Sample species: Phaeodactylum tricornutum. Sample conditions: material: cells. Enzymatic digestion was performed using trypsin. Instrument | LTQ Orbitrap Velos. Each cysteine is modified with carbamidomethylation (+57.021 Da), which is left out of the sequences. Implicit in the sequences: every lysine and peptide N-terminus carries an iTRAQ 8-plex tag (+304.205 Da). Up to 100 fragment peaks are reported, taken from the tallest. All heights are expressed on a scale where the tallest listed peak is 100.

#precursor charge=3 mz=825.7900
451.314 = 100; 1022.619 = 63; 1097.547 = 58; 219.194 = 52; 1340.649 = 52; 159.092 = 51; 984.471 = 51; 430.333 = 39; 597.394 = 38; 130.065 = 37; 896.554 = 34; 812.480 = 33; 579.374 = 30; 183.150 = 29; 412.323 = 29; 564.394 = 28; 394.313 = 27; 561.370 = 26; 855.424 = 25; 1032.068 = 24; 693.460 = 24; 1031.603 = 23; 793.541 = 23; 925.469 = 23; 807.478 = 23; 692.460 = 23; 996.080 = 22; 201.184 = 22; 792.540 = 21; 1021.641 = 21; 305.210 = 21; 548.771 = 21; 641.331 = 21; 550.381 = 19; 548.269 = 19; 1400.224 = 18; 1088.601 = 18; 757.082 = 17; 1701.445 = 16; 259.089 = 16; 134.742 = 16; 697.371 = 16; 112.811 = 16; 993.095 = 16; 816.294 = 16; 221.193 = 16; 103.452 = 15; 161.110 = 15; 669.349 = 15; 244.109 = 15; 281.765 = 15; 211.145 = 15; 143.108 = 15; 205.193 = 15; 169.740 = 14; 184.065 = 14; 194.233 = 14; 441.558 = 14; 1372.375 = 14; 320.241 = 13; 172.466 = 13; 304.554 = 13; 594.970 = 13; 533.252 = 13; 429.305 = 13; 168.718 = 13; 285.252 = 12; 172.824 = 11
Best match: NSYWELWGLPLFDVK, 99%
Molecular formula: C106[13C]14H175N25[15N]2O29
Theoretical neutral mass: 2474.3459 Da
Intensity explained: 30%
Bond coverage: 9 of 14
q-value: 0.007
From protein: Multifunctional fusion protein (rbcS, A0T0E2)
Residues: 45-59
Residues whose order the peaks leave open: N1-Y3, W7-G8, P10-L11, F12-D13
Fragment ions:
| m/z | ion |
|---|---|
| 159.092 | Imm-W |
| 305.210 | intact tag |
| 451.314 | y1 |
| 550.381 | y2 |
| 669.349 | b3 |
| 812.480 | y4 |
| 855.424 | b4 |
| 984.471 | b5 |
| 1022.619 | y6 |
| 1097.547 | b6 |
| 1340.649 | b8 |